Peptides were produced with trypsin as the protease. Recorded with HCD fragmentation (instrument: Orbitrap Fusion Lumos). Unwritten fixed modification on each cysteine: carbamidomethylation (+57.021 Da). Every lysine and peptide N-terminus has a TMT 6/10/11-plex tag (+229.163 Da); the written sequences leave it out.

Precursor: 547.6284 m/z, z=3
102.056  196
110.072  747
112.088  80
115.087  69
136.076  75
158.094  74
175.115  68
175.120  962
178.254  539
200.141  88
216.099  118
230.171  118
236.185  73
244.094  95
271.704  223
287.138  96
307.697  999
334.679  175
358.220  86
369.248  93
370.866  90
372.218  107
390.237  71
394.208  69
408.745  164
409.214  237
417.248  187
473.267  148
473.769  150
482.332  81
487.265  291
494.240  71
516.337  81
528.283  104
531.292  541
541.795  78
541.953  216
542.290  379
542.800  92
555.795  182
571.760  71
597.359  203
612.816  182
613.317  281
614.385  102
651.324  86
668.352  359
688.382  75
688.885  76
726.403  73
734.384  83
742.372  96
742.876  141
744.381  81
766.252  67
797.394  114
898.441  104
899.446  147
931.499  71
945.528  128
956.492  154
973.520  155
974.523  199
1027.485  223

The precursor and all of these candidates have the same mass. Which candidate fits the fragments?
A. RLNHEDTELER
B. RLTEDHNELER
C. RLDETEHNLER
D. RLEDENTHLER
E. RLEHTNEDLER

Chosen: C (RLDETEHNLER). Matched b and y ions stand at 4 for A, 5 for B, 16 for C, 6 for D and 4 for E.

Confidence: secure
Matched peaks: [(175.120, "y1"), (417.248, "y3"), (531.292, "y4"), (668.352, "y5"), (334.679, "y5 2+"), (797.394, "y6"), (898.441, "y7"), (1027.485, "y8"), (571.760, "y9 2+"), (614.385, "b3"), (307.697, "b3 2+"), (372.218, "b4 2+"), (973.520, "b6"), (487.265, "b6 2+"), (555.795, "b7 2+"), (612.816, "b8 2+"), (158.094, "y1-NH3"), (287.138, "y2-NH3"), (651.324, "y5-NH3"), (482.332, "b2-NH3"), (597.359, "b3-NH3"), (726.403, "b4-NH3"), (956.492, "b6-NH3"), (945.528, "a6"), (541.953, "p-NH3 3+"), (494.240, "int(EHNL)"), (102.056, "immonium E"), (110.072, "immonium H"), (112.088, "immonium R-NH3"), (230.171, "intact tag"), (542.290, "p-NH3 3+ M+1")]